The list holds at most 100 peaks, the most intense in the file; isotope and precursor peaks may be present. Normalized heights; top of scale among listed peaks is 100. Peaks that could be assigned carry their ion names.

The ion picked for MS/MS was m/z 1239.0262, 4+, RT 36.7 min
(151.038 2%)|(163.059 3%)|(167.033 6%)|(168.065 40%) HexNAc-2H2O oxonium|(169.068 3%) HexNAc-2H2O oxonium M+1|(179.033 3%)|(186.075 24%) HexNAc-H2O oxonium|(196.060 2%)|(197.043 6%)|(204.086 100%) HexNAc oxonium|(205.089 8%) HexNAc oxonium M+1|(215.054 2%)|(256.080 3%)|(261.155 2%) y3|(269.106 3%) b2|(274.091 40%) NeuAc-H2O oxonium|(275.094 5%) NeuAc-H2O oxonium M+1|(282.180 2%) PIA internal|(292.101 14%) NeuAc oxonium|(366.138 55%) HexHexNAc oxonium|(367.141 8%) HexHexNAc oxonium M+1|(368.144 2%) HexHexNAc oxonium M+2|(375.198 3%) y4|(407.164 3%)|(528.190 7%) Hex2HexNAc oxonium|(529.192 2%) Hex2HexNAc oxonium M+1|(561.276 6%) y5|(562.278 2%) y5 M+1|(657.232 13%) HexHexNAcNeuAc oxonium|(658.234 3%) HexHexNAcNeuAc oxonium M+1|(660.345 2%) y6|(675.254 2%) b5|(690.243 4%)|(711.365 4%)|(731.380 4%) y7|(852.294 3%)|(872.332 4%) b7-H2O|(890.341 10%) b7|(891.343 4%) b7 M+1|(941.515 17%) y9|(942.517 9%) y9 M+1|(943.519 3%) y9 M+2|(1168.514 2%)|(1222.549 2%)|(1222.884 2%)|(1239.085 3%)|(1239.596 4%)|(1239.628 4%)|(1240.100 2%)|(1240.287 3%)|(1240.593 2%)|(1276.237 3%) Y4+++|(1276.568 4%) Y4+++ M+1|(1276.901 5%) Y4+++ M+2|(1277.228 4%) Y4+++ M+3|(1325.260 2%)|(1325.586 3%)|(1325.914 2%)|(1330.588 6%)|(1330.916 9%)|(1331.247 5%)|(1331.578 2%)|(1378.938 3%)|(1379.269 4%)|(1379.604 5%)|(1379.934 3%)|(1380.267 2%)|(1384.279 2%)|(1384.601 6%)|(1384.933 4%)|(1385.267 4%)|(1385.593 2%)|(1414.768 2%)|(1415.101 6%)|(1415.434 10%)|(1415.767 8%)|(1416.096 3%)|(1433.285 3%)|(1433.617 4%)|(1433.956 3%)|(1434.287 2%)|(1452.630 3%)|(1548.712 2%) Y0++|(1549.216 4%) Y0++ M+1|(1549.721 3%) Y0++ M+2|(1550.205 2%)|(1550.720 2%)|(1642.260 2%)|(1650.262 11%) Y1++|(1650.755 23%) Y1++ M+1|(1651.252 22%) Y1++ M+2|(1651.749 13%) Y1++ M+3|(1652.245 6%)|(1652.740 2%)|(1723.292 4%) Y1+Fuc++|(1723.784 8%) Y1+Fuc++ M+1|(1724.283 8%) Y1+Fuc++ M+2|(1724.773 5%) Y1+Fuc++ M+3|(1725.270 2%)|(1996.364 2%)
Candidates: {"MHYDQSQPPYYN(+1856.66)VTAM(+15.99)NVPIAVWNGGK": 0.90}
Modifications: an N-glycan of composition HexNAc3Hex5Fuc1NeuAc1 on N12 and oxidation on M16 | Formula: C210H318N40O93S2 | Precursor error: -1.4 ppm | Explained intensity: 73% | Cleavages seen: 9 of 26 | Observed mass: 4952.076 Da

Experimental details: The proteins were cleaved with trypsin. Precursor fragmentation: HCD.